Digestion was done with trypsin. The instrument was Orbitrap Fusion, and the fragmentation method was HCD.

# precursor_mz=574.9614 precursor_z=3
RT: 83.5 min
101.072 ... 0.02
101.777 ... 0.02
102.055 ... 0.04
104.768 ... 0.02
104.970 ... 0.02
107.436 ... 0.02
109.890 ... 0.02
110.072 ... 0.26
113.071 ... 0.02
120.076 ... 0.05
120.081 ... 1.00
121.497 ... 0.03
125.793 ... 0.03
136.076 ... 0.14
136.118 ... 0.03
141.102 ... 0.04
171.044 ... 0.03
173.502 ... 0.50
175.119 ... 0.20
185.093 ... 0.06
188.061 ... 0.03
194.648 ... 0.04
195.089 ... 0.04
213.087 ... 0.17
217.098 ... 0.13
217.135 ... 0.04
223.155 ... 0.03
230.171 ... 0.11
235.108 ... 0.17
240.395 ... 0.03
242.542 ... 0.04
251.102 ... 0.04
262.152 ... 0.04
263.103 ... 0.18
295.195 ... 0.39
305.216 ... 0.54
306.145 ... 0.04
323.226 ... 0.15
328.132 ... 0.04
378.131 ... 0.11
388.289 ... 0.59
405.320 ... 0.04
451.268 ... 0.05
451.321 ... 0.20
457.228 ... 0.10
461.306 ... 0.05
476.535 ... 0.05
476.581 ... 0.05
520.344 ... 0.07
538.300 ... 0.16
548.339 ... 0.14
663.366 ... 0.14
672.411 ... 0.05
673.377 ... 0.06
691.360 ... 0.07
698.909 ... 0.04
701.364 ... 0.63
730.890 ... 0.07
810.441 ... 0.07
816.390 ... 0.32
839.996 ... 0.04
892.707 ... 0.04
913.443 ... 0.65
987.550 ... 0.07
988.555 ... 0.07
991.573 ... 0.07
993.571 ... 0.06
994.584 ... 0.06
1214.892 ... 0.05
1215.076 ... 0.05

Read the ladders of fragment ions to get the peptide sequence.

At charge 3+, a precursor m/z of 574.9614 gives a neutral mass of 1721.862 Da.

Starting from water plus a proton (19.018), the y series reads from the C-terminus:
y1 175.119: +156.101 = R
y3 451.268: +276.149 = a gap, perhaps L/I + Y
y4 538.300: +87.032 = S
y5 701.364: +163.064 = Y
y6 816.390: +115.026 = D
y7 913.443: +97.053 = P
The whole peptide (MH+) lies 809.43 above the last y ion, matching a gap, left open

Start at 1.007 (a proton) and follow the b series from the N-terminus:
b2 263.103: +262.096 = a gap, perhaps D + F, or M + M
b3 378.131: +115.028 = D
b4 810.441: +432.310 = K(+304.21)

Combined: [262.096]DK(tmtpro)PDYS[276.149]R. These steps give only the mass of each gap.

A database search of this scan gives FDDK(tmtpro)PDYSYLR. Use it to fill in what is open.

- FD: calculated 262.095, observed 262.096
- YL: calculated 276.147, observed 276.149
Calculated mass 1721.859 Da; observed 1721.862 Da.

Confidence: 0.99
Ion assignments:
- 175.119: y1
- 451.268: y3
- 538.300: y4
- 701.364: y5
- 816.390: y6
- 913.443: y7
- 457.228: y7++
- 673.377: y8++
- 730.890: y9++
- 263.103: b2
- 378.131: b3
- 810.441: b4
- 235.108: a2
- 185.093: internal-PD-CO
- 213.087: internal-PD
- 251.102: internal-YS
- 520.344: internal-DK(tmtpro)-CO
- 548.339: internal-DK(tmtpro)
- 663.366: internal-DDK(tmtpro)
- 120.081: imm(F)
- 136.076: imm(Y)
- 305.216: cleaved tag